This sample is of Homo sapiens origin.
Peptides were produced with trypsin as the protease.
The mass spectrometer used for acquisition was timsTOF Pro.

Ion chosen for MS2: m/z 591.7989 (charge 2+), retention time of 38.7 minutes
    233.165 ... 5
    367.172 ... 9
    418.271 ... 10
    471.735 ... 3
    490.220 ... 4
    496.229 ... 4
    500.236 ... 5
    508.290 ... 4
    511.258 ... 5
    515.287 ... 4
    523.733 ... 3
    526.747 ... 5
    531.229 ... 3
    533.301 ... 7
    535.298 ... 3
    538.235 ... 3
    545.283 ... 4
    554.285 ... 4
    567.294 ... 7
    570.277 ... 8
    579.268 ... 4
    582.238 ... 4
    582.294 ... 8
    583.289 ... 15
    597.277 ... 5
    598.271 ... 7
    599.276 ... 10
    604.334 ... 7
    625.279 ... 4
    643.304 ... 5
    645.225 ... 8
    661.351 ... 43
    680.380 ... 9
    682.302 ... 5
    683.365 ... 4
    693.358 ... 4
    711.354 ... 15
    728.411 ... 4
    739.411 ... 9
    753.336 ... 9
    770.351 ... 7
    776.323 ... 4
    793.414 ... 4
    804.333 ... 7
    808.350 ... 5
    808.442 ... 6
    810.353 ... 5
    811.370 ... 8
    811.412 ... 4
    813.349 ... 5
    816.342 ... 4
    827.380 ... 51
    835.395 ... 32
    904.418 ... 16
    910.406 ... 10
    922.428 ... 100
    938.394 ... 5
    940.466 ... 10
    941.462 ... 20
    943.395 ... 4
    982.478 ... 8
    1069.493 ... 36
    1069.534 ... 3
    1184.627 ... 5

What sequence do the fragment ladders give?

Charge 2+ and m/z 591.7989 put the neutral mass of the precursor at 1181.583 Da.

y series, read from the C-terminus, beginning at water plus a proton (19.018):
y? 418.271: +399.253 = a stretch that the mass alone does not identify
y? 533.301: +115.030 = D
y? 604.334: +71.033 = A
y? 661.351: +57.017 = G
y? 835.395: +174.044 = C(+71.04)
y? 922.428: +87.033 = S
y? 1069.493: +147.065 = F
What is left from the last y ion to MH+: 113.10 = L/I

That gives LFSC[Propionamide]GAD[399.253]; these steps do not settle the rest. Leu and Ile weigh the same, so both are written L.

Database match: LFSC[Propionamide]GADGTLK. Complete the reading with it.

The gap of 399.253 is GTLK, calculated 399.248.
Calculated mass 1181.575 Da; observed 1181.583 Da.

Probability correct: 99%
What each peak is: 233.165: a2, 418.271: y4, 515.287: y5-H2O, 526.747: y10-NH3++, 533.301: y5, 579.268: b5, 583.289: parent-NH3++, 604.334: y6, 661.351: y7, 804.333: b8-H2O, 835.395: y8, 904.418: y9-H2O, 922.428: y9, 1069.493: y10